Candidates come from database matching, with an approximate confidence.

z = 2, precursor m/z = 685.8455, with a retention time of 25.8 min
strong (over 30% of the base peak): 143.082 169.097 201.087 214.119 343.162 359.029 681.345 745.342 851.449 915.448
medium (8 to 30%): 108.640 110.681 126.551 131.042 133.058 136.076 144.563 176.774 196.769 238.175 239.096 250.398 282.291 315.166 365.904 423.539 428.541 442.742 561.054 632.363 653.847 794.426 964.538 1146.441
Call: AAAEIGINATHM(+15.99)R (90%)
Chemical formula: C56H95N19O19S; Calculated monoisotopic mass: 1369.6772 Da; Mass error: -0.6 ppm; Share of listed intensity explained: 54%; Measured neutral mass: 1369.676 Da
Identified fragments: 143.082 = b(2); 214.119 = b(3); 315.166 = a(4); 343.162 = b(4); 653.847 = precursor-CH4SO(2+); 681.345 = y(6)-CH4SO; 745.342 = y(6); 794.426 = y(7)-CH4SO; 851.449 = y(8)-CH4SO; 915.448 = y(8); 964.538 = y(9)-CH4SO

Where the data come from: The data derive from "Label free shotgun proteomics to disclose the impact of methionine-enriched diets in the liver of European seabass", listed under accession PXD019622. The sample was prepared from Dicentrarchus labrax. Conditions of this sample: material: liver; time: 85 days of feeding. The proteins underwent trypsin digestion. Instrument | Q Exactive.